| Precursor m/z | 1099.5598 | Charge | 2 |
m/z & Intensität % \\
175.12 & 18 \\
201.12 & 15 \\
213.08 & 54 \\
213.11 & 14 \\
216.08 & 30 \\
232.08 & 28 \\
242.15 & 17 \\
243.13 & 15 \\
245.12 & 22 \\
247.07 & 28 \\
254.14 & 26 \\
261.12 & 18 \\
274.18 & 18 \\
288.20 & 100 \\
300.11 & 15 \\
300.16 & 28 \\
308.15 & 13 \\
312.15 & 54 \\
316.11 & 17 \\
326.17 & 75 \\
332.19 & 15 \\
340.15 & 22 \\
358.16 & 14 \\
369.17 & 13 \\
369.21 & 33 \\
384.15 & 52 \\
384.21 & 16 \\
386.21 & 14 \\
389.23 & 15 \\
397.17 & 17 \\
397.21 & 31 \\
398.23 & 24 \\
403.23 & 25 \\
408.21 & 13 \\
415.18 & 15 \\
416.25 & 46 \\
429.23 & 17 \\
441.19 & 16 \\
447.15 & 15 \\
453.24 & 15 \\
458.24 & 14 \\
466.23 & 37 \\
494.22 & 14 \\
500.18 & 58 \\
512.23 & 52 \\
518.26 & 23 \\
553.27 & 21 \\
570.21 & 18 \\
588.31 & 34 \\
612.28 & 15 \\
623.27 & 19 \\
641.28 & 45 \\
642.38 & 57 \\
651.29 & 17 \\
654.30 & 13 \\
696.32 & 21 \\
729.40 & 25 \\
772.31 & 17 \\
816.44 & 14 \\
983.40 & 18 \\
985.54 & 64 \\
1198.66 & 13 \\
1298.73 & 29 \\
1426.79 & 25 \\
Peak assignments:
y1 +R	175.12
y2 +I	288.20
y3 +D	403.23
y5 +AN	588.31
y9	985.54
y12 +TVL	1298.73
y13 +Q	1426.79
b2 +PD	213.08
b3 +L	326.17
b4 +A	397.21
b5 +D	512.23
b6 +E	641.28
b7 +M	772.31
y3-NH3	386.21
b3-H2O	308.15
b5-H2O	494.22
b6-H2O	623.27
b9-H2O	983.40
a4	369.21
internal DLA	300.16
internal ADE	316.11
internal ADEM	447.15
Proposed sequence: PDLADEMQTVLGLNLANDIR [0.99]
Modifications: none
Theoretical neutral mass: 2197.1049 Da
Intensity explained: 44%
Cleavages seen: 12 of 19
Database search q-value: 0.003
Peptide ends: one end was not made by the enzyme
Order not fixed by the main ion series: P1-D2, T9-L11, G12-L15, A16-N17

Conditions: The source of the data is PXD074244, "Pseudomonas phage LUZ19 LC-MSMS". Sampled organism(s): Pseudomonas phage LUZ19. SDT buffer lysis (SDS, DTT, 95°C), FASP trypsin digestion; nanoLC on Acclaim PepMap C18 (100 min gradient) with Impact II QTOF, CaptiveSpray nanoBooster, data-dependent CID MS/MS. The peptides come from proteins digested with trypsin. Data acquired on impact II.